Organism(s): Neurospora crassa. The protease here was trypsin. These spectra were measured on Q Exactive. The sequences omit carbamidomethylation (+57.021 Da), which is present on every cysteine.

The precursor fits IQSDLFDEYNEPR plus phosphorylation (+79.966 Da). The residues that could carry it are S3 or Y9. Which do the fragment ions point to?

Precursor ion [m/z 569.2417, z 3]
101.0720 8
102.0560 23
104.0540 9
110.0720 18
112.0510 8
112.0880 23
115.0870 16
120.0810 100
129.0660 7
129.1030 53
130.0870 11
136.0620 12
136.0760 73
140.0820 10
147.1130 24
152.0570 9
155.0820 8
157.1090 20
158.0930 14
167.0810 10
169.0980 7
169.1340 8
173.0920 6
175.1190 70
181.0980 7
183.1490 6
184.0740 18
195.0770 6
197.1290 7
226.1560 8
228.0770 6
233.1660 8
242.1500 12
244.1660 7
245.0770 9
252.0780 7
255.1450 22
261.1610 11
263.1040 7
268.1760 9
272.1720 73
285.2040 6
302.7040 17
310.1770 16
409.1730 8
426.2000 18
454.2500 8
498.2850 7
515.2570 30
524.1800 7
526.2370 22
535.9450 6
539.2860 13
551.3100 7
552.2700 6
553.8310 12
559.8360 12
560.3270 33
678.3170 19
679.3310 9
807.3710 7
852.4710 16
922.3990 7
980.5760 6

S3 is the modified position, so the peptide reads IQS(+79.97)DLFDEYNEPR. Ion evidence (b4 at 524.1800, y5 at 678.3170 and y6 at 807.3710) fits S3, not Y9.

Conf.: 99%
Labelled peaks: 101.0720 Imm-Q, 102.0560 Imm-E, 112.0880 Imm-R-NH3, 120.0810 Imm-F, 136.0760 Imm-Y, 157.1090 y1-H2O, 158.0930 y1-NH3, 175.1190 y1, 233.1660 internal LF-CO, 242.1500 b2, 245.0770 internal DE, 255.1450 y2-NH3, 261.1610 internal LF, 263.1040 internal FD, 272.1720 y2, 426.2000 b4-H3PO4, 515.2570 y4, 524.1800 b4, 526.2370 y8-H2O++, 539.2860 b5-H3PO4, 678.3170 y5, 807.3710 y6, 922.3990 y7